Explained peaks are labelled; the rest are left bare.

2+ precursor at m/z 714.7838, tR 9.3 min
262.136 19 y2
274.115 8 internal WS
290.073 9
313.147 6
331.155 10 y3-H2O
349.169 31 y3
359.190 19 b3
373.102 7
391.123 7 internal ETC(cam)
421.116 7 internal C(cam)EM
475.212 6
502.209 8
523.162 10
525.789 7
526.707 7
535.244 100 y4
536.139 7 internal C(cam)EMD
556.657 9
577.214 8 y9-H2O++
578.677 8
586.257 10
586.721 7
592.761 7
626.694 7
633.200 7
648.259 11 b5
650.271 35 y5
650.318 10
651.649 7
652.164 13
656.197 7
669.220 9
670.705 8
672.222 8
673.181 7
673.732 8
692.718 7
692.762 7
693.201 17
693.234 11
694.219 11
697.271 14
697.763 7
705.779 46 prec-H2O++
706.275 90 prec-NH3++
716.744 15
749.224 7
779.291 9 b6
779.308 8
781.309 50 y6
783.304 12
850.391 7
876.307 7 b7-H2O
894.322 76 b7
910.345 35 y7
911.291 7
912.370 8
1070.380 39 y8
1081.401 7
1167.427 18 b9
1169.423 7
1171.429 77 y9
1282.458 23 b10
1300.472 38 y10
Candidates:
#1 KETC(cam)EMDWSDK (confidence 99%)
Mods: carbamidomethylation on C4
Elemental formula: C58H89N15O23S2
Stretches of unproven order: none

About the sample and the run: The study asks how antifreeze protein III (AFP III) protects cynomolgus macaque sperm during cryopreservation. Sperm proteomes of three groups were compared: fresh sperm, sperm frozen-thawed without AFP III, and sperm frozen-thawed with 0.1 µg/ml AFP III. Experimental condition: organism: Macaca fascicularis; material: sperm. Protein digestion was performed with trypsin. Measured on timsTOF Pro.